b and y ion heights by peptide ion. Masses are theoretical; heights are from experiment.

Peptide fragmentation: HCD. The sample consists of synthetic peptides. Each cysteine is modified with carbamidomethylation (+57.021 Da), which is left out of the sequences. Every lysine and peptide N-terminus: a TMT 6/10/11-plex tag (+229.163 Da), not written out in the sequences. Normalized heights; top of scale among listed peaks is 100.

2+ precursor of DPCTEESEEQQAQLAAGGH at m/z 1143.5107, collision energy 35
156.077	100	y1
213.098	38	y2
270.120	58	y3
341.157	63	y4
345.197	80	b1
412.194	48	y5
525.278	26	y6
703.328	13	b4
832.371	19	b5
961.413	43	b6
1048.445	20	b7
1177.488	40	b8
1306.531	42	b9
1434.589	24	b10

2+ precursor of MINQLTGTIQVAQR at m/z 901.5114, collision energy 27
175.119	53	y1
303.178	11	y2
361.211	100	b1
374.215	26	y3
473.283	16	y4
474.295	84	b2
588.338	37	b3
601.342	26	y5
714.426	11	y6
716.396	53	b4
815.473	11	y7
829.480	58	b5
872.495	47	y8
930.528	42	b6
973.543	53	y9
987.549	11	b7
1086.627	32	y10
1088.597	21	b8
1201.681	16	b9
1214.685	21	y11
1328.728	42	y12
1329.740	32	b10
1428.808	11	b11
1441.812	26	y13
1499.845	11	b12
1627.904	5	b13

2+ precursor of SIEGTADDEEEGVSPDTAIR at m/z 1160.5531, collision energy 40
175.119	40	y1
288.203	6	y2
317.202	64	b1
359.240	8	y3
430.286	28	b2
460.288	100	y4
559.329	37	b3
575.315	2	y5
616.350	15	b4
672.367	17	y6
717.398	19	b5
759.400	13	y7
788.435	8	b6
858.468	4	y8
903.462	23	b7
915.489	30	y9
1018.489	27	b8
1044.532	13	y10
1147.532	11	b9
1173.575	10	y11
1276.574	9	b10
1302.617	28	y12
1405.617	7	b11
1417.644	21	y13
1462.638	11	b12
1532.671	5	y14
1561.707	4	b13
1603.708	5	y15
1648.739	3	b14
1704.756	2	y16
1761.777	8	y17
1860.818	2	b16
1890.820	3	y18

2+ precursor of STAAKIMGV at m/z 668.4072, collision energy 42
118.086	2	y1
175.108	3	y2
317.202	28	b1
418.250	23	b2
459.295	100	b5++
489.287	37	b3
515.837	49	b6++
560.324	40	b4
581.357	24	b7++
609.868	18	b8++
776.490	14	y5
847.527	19	y6
917.582	4	b5
918.564	11	y7
1019.612	10	y8

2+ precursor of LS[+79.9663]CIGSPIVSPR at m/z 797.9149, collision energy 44
175.119	68	y1
272.172	79	y2
343.254	100	b1
359.204	38	y3
458.272	24	y4
668.409	37	y6
755.441	11	y7
812.462	45	y8
840.389	7	b5
925.547	15	y9
927.421	6	b6
1085.577	19	y10